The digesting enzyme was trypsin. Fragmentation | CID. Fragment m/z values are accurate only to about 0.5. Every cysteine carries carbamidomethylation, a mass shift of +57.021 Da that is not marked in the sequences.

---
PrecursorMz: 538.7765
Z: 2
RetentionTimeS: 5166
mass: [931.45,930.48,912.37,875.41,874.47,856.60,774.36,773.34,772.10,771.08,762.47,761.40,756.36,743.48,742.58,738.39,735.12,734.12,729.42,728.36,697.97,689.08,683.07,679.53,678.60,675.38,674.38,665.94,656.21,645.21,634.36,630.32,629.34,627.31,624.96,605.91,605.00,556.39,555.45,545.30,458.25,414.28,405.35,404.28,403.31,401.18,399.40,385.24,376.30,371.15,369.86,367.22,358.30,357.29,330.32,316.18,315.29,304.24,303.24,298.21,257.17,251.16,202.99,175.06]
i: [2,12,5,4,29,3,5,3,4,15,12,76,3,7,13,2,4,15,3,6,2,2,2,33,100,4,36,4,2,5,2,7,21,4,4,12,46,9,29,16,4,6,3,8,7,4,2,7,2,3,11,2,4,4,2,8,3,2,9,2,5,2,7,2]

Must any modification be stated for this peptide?
No, none.

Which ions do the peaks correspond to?
175.06  a2
202.99  b2
298.21  b3-H2O
303.24  y3
316.18  b3
385.24  b4-H2O
403.31  b4
414.28  y4-H2O
545.30  y5
627.31  b6-H2O
674.38  y6
675.38  y6 isotope
756.36  b7-H2O
761.40  y7
762.47  y7 isotope
774.36  b7
874.47  y8
875.41  y8 isotope
912.37  b9-H2O
930.48  b9
931.45  b9 isotope

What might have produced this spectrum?
SDLSELEGVK
Chance of being right: 99%

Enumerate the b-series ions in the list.
b2, b3, b4, b7 and b9.